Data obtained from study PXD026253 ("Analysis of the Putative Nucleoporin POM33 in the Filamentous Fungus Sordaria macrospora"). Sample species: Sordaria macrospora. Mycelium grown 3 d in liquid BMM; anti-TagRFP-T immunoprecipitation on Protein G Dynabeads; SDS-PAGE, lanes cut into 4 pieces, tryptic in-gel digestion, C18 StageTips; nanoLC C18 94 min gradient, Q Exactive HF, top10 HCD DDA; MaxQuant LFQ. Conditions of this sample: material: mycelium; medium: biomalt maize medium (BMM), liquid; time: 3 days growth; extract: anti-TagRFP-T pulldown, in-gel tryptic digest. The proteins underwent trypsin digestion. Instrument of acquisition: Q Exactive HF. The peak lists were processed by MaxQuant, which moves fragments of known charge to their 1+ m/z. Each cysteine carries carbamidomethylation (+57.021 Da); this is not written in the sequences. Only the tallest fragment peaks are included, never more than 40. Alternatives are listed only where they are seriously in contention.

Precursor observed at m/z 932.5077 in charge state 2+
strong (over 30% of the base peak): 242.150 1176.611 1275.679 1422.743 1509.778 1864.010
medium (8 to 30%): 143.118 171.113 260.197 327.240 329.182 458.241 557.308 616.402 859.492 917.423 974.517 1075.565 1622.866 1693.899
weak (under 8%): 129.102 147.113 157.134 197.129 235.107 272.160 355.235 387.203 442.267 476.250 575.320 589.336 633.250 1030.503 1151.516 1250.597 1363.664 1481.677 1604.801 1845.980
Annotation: 147.113 (y(1) +K), 260.197 (y(2) +L), 616.402 (y(5) +KEV), 859.492 (y(7) +QD), 974.517 (y(8) +D), 1075.565 (y(9) +T), 1176.611 (y(10) +T), 1275.679 (y(11) +V), 1422.743 (y(12) +F), 1509.778 (y(13) +S), 1622.866 (y(14) +I), 1693.899 (y(15) +A), 171.113 (b(2) +GL), 242.150 (b(3) +A), 355.235 (b(4) +I), 442.267 (b(5) +S), 589.336 (b(6) +F), 129.102 (y(1)-H2O), 143.118 (a(2)), 327.240 (a(4)), 1864.010 (prec), 235.107 (int. SF), 272.160 (int. AIS)
Match: GLAISFVTTDQDKEVLK
Estimated confidence: 0.99
Modified residues: none | Theoretical neutral mass: 1862.9989 Da | Error: +1.0 ppm | Explained intensity: 81% | Cleavages seen: 12 of 16 | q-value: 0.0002 | Protein match: ATP-dependent RNA helicase SUB2 (SMACR_05233, A0A8S8ZT97) | Measured neutral mass: 1863.001 Da